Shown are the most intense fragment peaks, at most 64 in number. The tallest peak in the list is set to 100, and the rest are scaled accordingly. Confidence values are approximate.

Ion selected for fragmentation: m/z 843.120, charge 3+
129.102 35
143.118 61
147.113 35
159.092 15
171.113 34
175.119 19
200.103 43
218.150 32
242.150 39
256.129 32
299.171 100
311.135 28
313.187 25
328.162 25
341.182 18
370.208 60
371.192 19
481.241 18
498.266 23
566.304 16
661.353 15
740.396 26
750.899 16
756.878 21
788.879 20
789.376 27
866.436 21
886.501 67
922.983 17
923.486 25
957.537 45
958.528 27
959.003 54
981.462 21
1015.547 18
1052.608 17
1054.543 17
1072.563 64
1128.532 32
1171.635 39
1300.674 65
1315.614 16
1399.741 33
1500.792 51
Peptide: GLQAQIASSGLTVEVDAPKSQDLAK at M+1
P(correct): 90%
Modifications: none
Molecular formula: C108H184N30O39
Calculated monoisotopic mass: 2525.3337 Da
Intensity explained: 66%
Species: Homo sapiens
Ions assigned:
y1-H2O+: 129.102
a2+: 143.118
y1+: 147.113
b2+: 171.113
int(QA): 200.103
y2+: 218.150
b3+: 299.171
int(LQA): 313.187
int(QAQ): 328.162
b4+: 370.208
b5-NH3+: 481.241
b5+: 498.266
y6+: 661.353
y14++: 750.899
y8+: 886.501
y18++: 922.983
y18++ 13C: 923.486
y9+: 957.537
y10-H2O+: 1054.543
y10+: 1072.563
y11+: 1171.635
y12+: 1300.674
y13+: 1399.741
y14+: 1500.792
Likely also present: AAVEWFDGKDFQGSK (2+, m/z 842.90): b3+ 242.150, b4+ 371.192, y8+ 866.436, y9+ 981.462, y10+ 1128.532

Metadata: The sample originates from Homo sapiens. Enzyme: trypsin. How were the ions fragmented? By HCD.